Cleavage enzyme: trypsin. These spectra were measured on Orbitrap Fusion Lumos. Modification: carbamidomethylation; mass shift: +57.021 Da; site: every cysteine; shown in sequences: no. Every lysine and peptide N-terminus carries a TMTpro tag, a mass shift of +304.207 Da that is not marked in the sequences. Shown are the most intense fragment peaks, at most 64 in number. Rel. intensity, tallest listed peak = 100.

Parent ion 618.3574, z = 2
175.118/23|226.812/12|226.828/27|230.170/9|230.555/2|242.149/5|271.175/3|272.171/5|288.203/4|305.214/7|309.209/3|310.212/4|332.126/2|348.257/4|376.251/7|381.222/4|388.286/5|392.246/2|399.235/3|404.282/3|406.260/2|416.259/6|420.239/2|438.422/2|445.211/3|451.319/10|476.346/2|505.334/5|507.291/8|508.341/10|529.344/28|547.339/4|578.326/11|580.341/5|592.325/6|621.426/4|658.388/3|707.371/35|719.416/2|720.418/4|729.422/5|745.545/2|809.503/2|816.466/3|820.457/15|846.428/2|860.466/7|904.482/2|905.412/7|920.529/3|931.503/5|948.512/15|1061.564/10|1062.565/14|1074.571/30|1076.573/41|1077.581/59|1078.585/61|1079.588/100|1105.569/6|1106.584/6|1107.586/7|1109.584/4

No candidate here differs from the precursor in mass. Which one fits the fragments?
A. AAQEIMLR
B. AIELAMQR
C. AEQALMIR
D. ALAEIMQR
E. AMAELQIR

AMAELQIR, labeled E.

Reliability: 0.99
Peak annotations: 707.371 is b4; 529.344 is y4; 175.118 is y1; 820.457 is b5; 948.512 is b6; 578.326 is b3; 507.291 is b2; 376.251 is b1; 860.466 is y7; 305.214 is whole tag; 416.259 is y3; 729.422 is y6; 348.257 is a1; 288.203 is y2; 658.388 is y5; 271.175 is y2-NH3; 399.235 is y3-NH3; 445.211 is internal-MAEL; 332.126 is internal-MAE